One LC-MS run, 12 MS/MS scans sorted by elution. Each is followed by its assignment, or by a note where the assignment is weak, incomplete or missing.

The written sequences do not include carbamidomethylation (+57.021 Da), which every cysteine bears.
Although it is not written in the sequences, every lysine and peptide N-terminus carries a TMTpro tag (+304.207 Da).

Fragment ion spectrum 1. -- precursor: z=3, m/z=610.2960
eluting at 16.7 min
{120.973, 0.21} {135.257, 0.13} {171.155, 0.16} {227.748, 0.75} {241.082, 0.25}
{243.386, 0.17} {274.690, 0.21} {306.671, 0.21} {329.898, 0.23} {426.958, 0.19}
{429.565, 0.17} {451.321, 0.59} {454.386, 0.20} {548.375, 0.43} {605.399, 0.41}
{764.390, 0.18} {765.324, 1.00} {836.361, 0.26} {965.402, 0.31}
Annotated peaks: y2^2 = 274.690; y1 = 451.321; y2 = 548.375; y3 = 605.399; b4 = 765.324; b5 = 836.361; b6 = 965.402
Assignment: DDDDAEEEGPK isolated at M+1 [0.99]
Elemental formula: C63[13C]14H120N14[15N]4O32; Calculated monoisotopic mass: 1826.8667 Da; Share of listed intensity explained: 53%; Order not shown by the fragments: D1-D4

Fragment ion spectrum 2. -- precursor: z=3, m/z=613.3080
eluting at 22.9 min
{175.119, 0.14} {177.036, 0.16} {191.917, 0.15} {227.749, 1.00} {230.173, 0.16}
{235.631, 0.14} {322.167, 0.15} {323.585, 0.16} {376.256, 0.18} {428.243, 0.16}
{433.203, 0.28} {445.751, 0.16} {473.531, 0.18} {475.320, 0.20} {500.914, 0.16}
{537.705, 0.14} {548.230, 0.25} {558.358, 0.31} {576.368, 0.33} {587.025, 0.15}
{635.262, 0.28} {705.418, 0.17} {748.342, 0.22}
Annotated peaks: y1 = 175.119; b1 = 376.256; y3 = 433.203; b2 = 475.320; y4 = 548.230; b3-H2O = 558.358; b3 = 576.368; y5 = 635.262; b4 = 705.418; y6 = 748.342
Assignment: AVTEQGAELSN[Deamidated]EER [0.98]
Elemental formula: C69[13C]7H125N19[15N]2O31; Calculated monoisotopic mass: 1836.9026 Da; Share of listed intensity explained: 45%; Order not shown by the fragments: Q5-E8

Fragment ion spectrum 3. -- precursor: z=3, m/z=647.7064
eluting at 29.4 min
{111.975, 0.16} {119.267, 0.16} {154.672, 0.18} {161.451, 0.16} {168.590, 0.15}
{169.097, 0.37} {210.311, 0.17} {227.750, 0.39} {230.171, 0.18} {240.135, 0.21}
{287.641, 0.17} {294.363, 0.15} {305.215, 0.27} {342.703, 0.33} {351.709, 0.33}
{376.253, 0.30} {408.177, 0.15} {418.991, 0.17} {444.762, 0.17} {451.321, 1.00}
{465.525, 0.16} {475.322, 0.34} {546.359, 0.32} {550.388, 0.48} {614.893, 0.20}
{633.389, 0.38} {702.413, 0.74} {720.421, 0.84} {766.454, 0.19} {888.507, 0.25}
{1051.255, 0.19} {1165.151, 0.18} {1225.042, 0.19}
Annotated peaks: PA internal = 169.097; PAA internal = 240.135; whole tag = 305.215; b1 = 376.253; y1 = 451.321; b2 = 475.322; b3 = 546.359; y2 = 550.388; b4 = 633.389; b5-H2O = 702.413; b5 = 720.421; y4 = 766.454; b7 = 888.507
Assignment: AVASSPAATNSEVK isolated at M+1 [0.99]
Elemental formula: C71[13C]14H144N18[15N]4O28; Calculated monoisotopic mass: 1939.0872 Da; Share of listed intensity explained: 59%; Order not shown by the fragments: P6-A7, A8-N10, S11-E12

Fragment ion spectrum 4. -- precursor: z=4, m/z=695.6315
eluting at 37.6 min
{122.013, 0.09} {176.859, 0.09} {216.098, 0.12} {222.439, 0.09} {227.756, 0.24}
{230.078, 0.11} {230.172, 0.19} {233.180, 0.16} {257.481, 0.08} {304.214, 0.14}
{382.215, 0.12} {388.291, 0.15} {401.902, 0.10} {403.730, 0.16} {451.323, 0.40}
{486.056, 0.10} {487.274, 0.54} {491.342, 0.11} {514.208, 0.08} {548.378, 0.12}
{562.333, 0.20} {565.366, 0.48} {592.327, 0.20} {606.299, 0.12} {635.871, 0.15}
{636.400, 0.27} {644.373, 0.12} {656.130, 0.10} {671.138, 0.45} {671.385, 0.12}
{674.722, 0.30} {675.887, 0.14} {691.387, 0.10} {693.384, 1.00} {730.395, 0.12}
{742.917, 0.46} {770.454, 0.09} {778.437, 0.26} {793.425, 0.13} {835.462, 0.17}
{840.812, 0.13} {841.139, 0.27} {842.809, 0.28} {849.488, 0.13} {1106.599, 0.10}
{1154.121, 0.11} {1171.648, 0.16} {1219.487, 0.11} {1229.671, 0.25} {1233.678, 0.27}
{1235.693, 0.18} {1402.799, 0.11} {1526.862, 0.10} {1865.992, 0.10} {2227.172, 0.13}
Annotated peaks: y1 = 451.323; b4^2 = 562.333; y2 = 565.366; b5^2 = 635.871; y3 = 636.400; b6^2 = 693.384; b7^2 = 742.917; b8^2 = 778.437; b9^2 = 835.462
Assignment: KQEEFDVANNGSSQANK isolated at M+1 [0.80] / KQEEFDVANN[Deamidated]GSSQANK [0.10]
The 1 Da shift has two readings: isotope or deamidation.

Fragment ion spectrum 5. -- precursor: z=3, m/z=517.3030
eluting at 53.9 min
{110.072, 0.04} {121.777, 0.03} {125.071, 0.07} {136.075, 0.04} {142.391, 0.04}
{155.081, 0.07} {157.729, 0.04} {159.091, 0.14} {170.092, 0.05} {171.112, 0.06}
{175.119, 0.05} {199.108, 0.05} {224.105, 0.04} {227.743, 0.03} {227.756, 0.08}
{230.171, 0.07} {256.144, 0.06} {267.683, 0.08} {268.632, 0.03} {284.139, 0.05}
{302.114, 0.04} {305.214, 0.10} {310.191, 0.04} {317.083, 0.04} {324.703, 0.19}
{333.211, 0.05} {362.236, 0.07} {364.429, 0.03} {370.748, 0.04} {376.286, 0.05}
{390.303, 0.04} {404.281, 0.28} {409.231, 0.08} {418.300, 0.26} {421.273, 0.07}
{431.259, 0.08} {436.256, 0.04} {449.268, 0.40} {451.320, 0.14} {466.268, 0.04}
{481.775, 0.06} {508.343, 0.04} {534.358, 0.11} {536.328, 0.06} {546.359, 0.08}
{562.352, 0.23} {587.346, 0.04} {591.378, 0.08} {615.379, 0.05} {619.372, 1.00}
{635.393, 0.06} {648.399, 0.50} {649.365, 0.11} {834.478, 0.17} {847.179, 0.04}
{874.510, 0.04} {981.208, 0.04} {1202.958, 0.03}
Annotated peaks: GP internal = 155.081; Imm-W = 159.091; LG internal = 171.112; PW-CO internal = 256.144; PW internal = 284.139; whole tag = 305.214; y4^2 = 324.703; b1 = 362.236; y5-NH3^2 = 409.231; a2 = 421.273; b2-H2O = 431.259; b2 = 449.268; y1 = 451.320; y6^2 = 466.268; y2 = 508.343; a3 = 534.358; b3 = 562.352; y3 = 591.378; b4 = 619.372; y4 = 648.399; y5 = 834.478
Assignment: GSLGPWGT[Dehydrated]GK [0.90]
Elemental formula: C59[13C]14H114N14[15N]4O18; Calculated monoisotopic mass: 1548.8910 Da; Share of listed intensity explained: 62%; Order not shown by the fragments: none

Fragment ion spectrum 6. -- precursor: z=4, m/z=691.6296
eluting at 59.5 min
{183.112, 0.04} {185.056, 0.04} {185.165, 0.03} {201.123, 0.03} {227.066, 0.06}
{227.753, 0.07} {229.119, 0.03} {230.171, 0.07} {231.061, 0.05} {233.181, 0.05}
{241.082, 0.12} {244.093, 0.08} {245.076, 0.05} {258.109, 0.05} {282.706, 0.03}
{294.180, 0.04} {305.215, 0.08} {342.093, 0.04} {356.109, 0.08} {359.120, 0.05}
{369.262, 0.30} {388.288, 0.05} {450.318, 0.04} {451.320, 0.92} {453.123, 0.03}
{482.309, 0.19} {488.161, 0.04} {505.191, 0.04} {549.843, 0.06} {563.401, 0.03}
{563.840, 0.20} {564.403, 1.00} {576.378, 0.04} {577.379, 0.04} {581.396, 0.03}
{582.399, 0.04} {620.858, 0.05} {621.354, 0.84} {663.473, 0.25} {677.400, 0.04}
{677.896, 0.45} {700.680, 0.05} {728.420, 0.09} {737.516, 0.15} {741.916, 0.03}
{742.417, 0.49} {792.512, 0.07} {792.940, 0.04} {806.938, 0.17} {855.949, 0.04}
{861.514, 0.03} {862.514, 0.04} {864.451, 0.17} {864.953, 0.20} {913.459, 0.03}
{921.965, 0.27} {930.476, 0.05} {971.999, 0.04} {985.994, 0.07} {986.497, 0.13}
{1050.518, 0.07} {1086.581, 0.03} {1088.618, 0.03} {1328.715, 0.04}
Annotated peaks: DL-CO internal = 201.123; ED-H2O internal = 227.066; DL internal = 229.119; DD internal = 231.061; DQ internal = 244.093; ED internal = 245.076; QE internal = 258.109; y2^2 = 282.706; whole tag = 305.215; DDQ internal = 359.120; b1^2 = 369.262; y1 = 451.320; b3^2 = 482.309; EDDQ internal = 488.161; PEYD internal = 505.191; b4^2 = 563.840; y2 = 564.403; b5^2 = 621.354; y3 = 663.473; b6^2 = 677.896; b1 = 737.516; b7^2 = 742.417; y4 = 792.512; b8^2 = 806.938; b9^2 = 864.451; b9^2 M+1 = 864.953; b10-NH3^2 = 913.459; b10^2 = 921.965; b11^2 = 985.994; b11^2 M+1 = 986.497; b12^2 = 1050.518
Assignment: KPEYDLEEDDQEVLK isolated at M+1 [0.99]
Elemental formula: C104[13C]21H199N21[15N]6O41; Calculated monoisotopic mass: 2761.4843 Da; Share of listed intensity explained: 81%; Order not shown by the fragments: P2-E3

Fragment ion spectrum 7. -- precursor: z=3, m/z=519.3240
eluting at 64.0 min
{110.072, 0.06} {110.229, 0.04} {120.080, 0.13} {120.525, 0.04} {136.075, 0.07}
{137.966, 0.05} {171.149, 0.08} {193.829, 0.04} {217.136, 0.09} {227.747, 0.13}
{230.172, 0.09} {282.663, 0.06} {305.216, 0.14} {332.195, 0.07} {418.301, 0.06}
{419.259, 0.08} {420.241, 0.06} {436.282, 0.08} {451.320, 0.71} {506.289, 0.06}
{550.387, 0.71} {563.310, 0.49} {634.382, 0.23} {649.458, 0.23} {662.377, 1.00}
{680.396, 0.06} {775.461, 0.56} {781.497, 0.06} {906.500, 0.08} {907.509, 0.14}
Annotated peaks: whole tag = 305.216; b1 = 419.259; y1 = 451.320; b2 = 506.289; y2 = 550.387; b3 = 563.310; a4 = 634.382; y3 = 649.458; b4 = 662.377; b5 = 775.461; b6 = 906.500; b6 M+1 = 907.509
Assignment: NSGVLMVVK isolated at M+1 [0.99]
Elemental formula: C57[13C]14H125N13[15N]4O18S; Calculated monoisotopic mass: 1553.9460 Da; Share of listed intensity explained: 77%; Order not shown by the fragments: none

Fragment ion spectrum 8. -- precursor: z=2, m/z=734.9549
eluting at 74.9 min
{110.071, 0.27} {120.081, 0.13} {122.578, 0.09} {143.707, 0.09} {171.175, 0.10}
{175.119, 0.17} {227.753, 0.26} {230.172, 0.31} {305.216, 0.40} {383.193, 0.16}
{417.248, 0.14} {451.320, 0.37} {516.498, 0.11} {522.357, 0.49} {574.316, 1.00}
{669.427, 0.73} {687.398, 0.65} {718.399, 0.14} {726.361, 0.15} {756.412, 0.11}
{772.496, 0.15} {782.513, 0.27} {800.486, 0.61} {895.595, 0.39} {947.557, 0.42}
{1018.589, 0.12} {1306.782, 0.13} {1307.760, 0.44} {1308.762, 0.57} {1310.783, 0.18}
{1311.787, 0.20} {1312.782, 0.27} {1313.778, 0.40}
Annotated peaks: Imm-F = 120.081; whole tag = 305.216; y1 = 451.320; y2 = 522.357; b3 = 574.316; y3 = 669.427; b4 = 687.398; y4 = 782.513; b5 = 800.486; y5 = 895.595; b6 = 947.557; b7 = 1018.589
Assignment: PGDLIFAK [0.99]
Elemental formula: C57[13C]14H115N11[15N]4O17; Calculated monoisotopic mass: 1467.8946 Da; Share of listed intensity explained: 56%; Order not shown by the fragments: P1-D3

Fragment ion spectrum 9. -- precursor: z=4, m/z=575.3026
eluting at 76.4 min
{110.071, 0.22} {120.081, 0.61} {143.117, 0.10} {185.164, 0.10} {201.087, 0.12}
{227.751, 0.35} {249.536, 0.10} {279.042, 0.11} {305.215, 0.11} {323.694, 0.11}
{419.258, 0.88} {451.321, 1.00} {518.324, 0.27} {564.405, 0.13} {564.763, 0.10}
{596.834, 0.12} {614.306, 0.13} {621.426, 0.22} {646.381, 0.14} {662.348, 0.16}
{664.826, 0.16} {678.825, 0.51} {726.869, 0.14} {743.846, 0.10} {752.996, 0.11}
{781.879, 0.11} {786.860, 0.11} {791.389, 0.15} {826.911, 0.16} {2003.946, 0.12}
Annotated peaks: Imm-F = 120.081; AE internal = 201.087; whole tag = 305.215; b1 = 419.258; y1 = 451.321; b2 = 518.324; y2 = 564.405; y8^2 = 596.834; y3 = 621.426; b3 = 646.381; y9^2 = 662.348; y10^2 = 726.869; y11^2 = 791.389; y12^2 = 826.911
Assignment: NVQAEEMVEFSSGLK plus a sodium ion in place of a proton (+21.982 Da), site not determined [0.90]

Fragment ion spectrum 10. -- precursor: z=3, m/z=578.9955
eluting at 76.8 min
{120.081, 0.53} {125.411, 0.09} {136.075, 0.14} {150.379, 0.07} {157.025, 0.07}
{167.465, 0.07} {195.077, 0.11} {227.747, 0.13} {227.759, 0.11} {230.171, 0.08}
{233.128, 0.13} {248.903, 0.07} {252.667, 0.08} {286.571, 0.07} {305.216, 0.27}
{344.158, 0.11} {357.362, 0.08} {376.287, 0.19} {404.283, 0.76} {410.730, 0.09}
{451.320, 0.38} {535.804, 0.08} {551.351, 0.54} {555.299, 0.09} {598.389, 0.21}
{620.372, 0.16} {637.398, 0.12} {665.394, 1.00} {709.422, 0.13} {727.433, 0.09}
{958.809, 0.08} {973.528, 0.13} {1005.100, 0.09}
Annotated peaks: Imm-F = 120.081; Imm-Y = 136.075; whole tag = 305.216; a1 = 376.287; b1 = 404.283; y1 = 451.320; b2 = 551.351; y2 = 598.389; a3 = 637.398; b3 = 665.394; y3-H2O = 709.422; y3 = 727.433; y5 = 973.528
Assignment: VFNPYT[Dehydrated]EFK [0.85]
Elemental formula: C72[13C]14H125N13[15N]4O20; Calculated monoisotopic mass: 1733.9638 Da; Share of listed intensity explained: 71%; Order not shown by the fragments: Y5-T6

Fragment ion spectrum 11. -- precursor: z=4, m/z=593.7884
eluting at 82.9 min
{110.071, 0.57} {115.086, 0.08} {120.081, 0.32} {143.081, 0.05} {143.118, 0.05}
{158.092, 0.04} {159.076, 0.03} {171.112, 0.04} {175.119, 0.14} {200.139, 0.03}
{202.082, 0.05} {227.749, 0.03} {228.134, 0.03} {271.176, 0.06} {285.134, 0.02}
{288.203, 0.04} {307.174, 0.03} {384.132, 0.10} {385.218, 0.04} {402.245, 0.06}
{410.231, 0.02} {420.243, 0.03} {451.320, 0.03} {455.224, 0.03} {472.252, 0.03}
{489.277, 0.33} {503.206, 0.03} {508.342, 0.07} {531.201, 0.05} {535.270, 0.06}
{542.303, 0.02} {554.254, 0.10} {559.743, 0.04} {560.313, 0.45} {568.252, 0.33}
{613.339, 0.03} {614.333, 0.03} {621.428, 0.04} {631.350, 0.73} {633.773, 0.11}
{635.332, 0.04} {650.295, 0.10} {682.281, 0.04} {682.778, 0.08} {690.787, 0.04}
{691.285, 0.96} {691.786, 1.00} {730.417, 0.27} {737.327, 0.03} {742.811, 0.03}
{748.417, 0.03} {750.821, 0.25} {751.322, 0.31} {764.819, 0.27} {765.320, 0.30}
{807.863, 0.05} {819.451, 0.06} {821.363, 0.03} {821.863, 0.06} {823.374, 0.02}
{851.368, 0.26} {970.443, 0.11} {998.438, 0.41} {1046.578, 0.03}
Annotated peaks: Imm-H = 110.071; AA-CO internal = 115.086; Imm-F = 120.081; AA internal = 143.081; VA-CO internal = 143.118; y1-NH3 = 158.092; AS internal = 159.076; VA internal = 171.112; y1 = 175.119; NL-CO internal = 200.139; SN internal = 202.082; NL internal = 228.134; y2-NH3 = 271.176; FH internal = 285.134; y2 = 288.203; y6-H2O^2 = 307.174; HMD internal = 384.132; y3-NH3 = 385.218; y3 = 402.245; b1 = 420.243; y4-NH3 = 472.252; y4 = 489.277; FHMD internal = 531.201; b2 = 535.270; y5-H2O = 542.303; b7-NH3^2 = 559.743; y5 = 560.313; b7^2 = 568.252; y6-H2O = 613.339; y6 = 631.350; b8^2 = 633.773; b3 = 650.295; b9-H2O^2 = 682.281; b9-NH3^2 = 682.778; b9^2 = 691.285; b9^2 M+1 = 691.786; y7 = 730.417; b4 = 737.327; b10^2 = 764.819; b10^2 M+1 = 765.320; b11^2 = 821.363; b11^2 M+1 = 821.863; a5 = 823.374; b5 = 851.368; a6 = 970.443; b6 = 998.438
Assignment: DDDSNFHMDFIVAASNLR isolated at M+1 [0.99]
Elemental formula: C96[13C]7H156N26[15N]2O34S; Calculated monoisotopic mass: 2370.1235 Da; Share of listed intensity explained: 87%; Order not shown by the fragments: none

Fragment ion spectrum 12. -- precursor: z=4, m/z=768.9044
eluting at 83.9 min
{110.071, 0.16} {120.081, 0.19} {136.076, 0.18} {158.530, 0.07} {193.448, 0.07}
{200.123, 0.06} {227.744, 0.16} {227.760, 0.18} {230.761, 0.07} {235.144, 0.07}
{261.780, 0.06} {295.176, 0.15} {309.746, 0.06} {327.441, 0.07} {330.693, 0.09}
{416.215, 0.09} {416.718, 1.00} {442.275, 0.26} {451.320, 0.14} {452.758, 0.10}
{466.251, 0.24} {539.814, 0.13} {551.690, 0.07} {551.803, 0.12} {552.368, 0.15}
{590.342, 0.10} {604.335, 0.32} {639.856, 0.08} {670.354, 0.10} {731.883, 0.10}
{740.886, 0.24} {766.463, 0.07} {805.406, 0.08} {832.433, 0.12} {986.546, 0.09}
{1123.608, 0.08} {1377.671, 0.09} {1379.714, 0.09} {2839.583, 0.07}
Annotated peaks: Imm-H = 110.071; Imm-F = 120.081; Imm-Y = 136.076; b2^2 = 295.176; b3^2 = 330.693; b5^2 = 416.718; b1 = 442.275; y1 = 451.320; b6^2 = 466.251; y2 = 552.368; y4 = 766.463; b5 = 832.433; y6 = 986.546; y7 = 1123.608
Assignment: HFAGDVLGYVTPWNSHGYDVTK isolated at M+1 [0.90]
Elemental formula: C130[13C]14H209N31[15N]4O39; Calculated monoisotopic mass: 3070.5798 Da; Share of listed intensity explained: 52%; Order not shown by the fragments: G4-D5, L7-S15, G17-Y18, D19-V20

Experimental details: The biological source of the sample is Homo sapiens. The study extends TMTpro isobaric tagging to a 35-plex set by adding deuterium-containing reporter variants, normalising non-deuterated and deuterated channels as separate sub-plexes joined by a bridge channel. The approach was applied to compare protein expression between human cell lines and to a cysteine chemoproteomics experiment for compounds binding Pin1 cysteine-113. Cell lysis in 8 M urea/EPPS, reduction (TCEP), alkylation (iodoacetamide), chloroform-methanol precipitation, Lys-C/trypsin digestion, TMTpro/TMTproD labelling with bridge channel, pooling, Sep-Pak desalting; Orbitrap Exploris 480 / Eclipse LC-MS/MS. The proteins were cleaved with trypsin. Fragmentation: HCD.